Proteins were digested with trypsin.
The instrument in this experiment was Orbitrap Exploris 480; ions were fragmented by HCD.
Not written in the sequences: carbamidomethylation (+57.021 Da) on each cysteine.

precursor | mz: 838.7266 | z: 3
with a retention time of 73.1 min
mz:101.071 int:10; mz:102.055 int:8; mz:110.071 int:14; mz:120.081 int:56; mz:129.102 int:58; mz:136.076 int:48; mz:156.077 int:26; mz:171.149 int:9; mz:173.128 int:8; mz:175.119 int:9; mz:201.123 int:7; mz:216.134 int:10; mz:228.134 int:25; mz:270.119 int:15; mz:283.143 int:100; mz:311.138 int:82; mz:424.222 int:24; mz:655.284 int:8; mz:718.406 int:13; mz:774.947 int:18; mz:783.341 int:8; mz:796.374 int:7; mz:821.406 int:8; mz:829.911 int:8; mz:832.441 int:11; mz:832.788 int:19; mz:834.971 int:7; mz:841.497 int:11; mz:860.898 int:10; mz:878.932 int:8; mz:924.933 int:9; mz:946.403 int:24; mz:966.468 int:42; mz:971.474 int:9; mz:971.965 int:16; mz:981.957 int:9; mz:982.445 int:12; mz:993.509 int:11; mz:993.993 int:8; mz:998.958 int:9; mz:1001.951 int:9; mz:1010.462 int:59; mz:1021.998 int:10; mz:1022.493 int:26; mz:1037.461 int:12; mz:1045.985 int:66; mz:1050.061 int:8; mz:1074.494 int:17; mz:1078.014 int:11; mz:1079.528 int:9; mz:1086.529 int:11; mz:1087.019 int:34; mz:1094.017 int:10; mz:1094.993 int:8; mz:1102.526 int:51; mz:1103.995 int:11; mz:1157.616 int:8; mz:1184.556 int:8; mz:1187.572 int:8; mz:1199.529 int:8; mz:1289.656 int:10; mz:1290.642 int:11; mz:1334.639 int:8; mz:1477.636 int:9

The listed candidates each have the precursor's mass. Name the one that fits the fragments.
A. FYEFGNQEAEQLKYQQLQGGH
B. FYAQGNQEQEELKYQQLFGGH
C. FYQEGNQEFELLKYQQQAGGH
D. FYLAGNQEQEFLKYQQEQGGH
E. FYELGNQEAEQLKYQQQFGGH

Option D. Counting the matched b and y ions gives 5 for A, 4 for B, 4 for C, 17 for D and 4 for E.

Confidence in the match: very high
Ion assignments: 101.07 immonium Q, 102.06 immonium E, 110.07 immonium H, 120.08 immonium F, 136.08 immonium Y, 156.08 y1, 270.12 y3, 283.14 a2, 311.14 b2, 424.22 b3, 655.28 y6, 783.34 y7, 796.37 y13(2+), 860.90 y14(2+), 924.93 y15(2+), 946.40 y8, 981.96 y16(2+), 1001.95 y17-NH3(2+), 1010.46 y17(2+), 1037.46 y18-NH3(2+), 1045.99 y18(2+), 1074.49 y9, 1094.02 y19-NH3(2+), 1102.53 y19(2+), 1187.57 y10, 1334.64 y11